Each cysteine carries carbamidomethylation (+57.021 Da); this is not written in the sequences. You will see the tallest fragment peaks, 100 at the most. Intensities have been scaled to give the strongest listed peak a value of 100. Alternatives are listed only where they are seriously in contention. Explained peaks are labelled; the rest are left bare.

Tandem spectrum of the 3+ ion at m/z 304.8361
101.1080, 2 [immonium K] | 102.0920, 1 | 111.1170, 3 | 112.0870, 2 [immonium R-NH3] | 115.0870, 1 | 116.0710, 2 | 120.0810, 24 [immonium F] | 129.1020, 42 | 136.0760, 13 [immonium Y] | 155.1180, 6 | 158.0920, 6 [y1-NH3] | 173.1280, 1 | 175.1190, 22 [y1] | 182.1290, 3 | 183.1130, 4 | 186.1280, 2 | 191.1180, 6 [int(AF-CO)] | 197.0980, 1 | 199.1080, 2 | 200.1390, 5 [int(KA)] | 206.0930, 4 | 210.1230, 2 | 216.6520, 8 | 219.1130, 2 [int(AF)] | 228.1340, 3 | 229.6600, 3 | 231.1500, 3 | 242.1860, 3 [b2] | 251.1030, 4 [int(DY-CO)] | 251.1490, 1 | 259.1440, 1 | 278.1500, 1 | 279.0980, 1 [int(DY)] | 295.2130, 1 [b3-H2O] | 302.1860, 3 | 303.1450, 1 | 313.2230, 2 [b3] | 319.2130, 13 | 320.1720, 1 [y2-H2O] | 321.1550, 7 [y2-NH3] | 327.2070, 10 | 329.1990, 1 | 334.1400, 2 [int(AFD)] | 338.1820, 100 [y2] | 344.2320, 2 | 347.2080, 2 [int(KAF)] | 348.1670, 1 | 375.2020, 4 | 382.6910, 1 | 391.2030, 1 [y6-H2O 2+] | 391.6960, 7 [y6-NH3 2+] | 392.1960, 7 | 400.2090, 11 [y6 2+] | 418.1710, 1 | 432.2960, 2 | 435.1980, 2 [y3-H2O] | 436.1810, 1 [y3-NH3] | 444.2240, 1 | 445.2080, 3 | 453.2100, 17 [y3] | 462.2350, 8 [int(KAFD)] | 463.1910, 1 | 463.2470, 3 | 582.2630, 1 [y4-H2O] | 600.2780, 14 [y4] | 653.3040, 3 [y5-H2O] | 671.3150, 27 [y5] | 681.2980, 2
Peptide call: LKAFDYR - confident, 99%
Mods: none | Calculated mass: 911.4865 Da | Precursor error: -0.0 ppm | Bonds covered: 6 of 6 | Taxon: Burkholderia thailandensis | Measured neutral mass: 911.486 Da

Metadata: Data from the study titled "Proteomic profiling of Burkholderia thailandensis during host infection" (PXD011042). Species in the dataset: Homo sapiens and Burkholderia thailandensis. Recorded for this sample: extract: total lysate (input); fraction: gel band 10. Cleaved with trypsin. Instrument | Q Exactive.